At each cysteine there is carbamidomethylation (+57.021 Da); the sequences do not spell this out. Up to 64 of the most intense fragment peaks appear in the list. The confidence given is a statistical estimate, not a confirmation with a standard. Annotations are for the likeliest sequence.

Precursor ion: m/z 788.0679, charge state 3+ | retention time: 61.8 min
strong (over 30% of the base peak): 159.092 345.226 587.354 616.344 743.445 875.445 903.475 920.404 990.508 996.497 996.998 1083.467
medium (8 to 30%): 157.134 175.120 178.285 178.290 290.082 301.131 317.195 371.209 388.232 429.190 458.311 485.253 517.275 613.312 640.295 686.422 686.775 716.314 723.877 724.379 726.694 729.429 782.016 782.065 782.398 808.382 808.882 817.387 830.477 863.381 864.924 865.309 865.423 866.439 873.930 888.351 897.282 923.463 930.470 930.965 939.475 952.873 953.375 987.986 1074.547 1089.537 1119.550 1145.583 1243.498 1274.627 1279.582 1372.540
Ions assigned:
y1: 175.120
y3: 317.195
y4: 388.232
y5: 517.275
y6: 616.344
y7: 729.429
y8: 830.477
y10: 1074.547
y11: 1145.583
y12: 1274.627
y17^2+: 875.445
y18^2+: 939.475
y19^2+: 996.497
y20^2+: 1089.537
y20^3+: 726.694
b3: 371.209
b4: 485.253
b5: 613.312
b15^2+: 817.387
b16^2+: 873.930
b17^2+: 923.463
b18^2+: 987.986
y17-18^2+: 866.439
y18-18^2+: 930.470
y18-17^2+: 930.965
b15-18^2+: 808.382
b15-17^2+: 808.882
b16-18^2+: 864.924
b16-17^2+: 865.423
a2: 157.134
prec-18^3+: 782.065
prec-17^3+: 782.398
int WN: 301.131
int WNQ: 429.190
immonium W: 159.092
y19^2+ isotope: 996.998
First choice: ALWNQPAGHLEADETLVEAAAR (near certain)
Mods: none
Matched intensity: 56%
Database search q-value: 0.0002
Protein match: Phosphatase NudJ (nudJ, P0AEI8)
Location: 29-50
Taxon: Escherichia coli
Precursor neutral mass: 2361.182 Da
Residues the ladder does not order: A1-L2, P6-L10, D13-E14
Likely co-fragmented peptide: KVEDEDFGYCESCGVEIGIR, 3+, precursor 788.02. Ions: y3 345.226, y4 458.311, y5 587.354, y6 686.422, b6 716.314, y7 743.445, b7 863.381, y8 903.475, b8 920.404, y9 990.508, b9 1083.467, y10 1119.550, b10 1243.498, y11 1279.582, b11 1372.540

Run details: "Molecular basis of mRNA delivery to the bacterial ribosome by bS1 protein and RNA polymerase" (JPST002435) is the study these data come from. organism=Escherichia coli. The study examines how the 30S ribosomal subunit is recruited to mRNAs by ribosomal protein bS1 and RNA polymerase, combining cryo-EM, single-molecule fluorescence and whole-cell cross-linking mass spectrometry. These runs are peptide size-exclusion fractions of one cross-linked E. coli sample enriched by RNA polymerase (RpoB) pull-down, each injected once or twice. Enzyme used for proteolysis: trypsin. These are HCD spectra acquired on Orbitrap Fusion Lumos.